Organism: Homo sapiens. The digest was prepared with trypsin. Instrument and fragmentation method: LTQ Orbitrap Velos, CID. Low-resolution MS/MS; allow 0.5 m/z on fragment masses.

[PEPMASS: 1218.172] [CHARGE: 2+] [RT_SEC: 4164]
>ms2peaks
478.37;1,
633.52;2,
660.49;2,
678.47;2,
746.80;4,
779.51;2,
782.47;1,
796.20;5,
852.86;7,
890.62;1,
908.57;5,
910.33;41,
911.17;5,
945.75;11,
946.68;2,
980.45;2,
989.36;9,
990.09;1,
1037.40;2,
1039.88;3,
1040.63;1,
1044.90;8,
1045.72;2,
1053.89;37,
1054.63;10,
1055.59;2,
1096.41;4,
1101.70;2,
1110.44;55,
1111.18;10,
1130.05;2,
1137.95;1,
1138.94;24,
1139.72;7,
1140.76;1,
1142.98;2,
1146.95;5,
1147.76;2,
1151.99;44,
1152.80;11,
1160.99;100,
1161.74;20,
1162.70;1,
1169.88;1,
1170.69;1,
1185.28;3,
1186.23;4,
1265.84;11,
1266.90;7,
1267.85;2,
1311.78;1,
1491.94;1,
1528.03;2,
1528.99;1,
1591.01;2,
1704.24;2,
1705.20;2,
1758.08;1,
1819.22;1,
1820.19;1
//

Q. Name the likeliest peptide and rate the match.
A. [+229.1629]-TFTVTEK[+229.1629]PEVIDASELTP
Conf.: 99%
Lower-ranked matches: none close

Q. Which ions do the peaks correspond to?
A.
1528.03,y12+
678.47,b4+
908.57,b6+
1265.84,b7+
1591.01,b10+
796.20,b10++
910.33,b12++
945.75,b13++
989.36,b14++
1053.89,b15++
1110.44,b16++
1160.99,b17++
1266.90,b7+ M+1
1528.99,y12+ M+1

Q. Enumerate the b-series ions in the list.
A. b4, b6, b7, b10, b12, b13, b14, b15, b16 and b17.

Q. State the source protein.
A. Immunoglobulin G-binding protein G (spg, P06654, Streptococcus sp.), residues 277 to 294.

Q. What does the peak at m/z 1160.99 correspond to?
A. It is b17++ at m/z 1160.99: the first 17 residues (TFTVTEKPEVIDASELT), charge 2+.

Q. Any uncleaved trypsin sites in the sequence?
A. None present.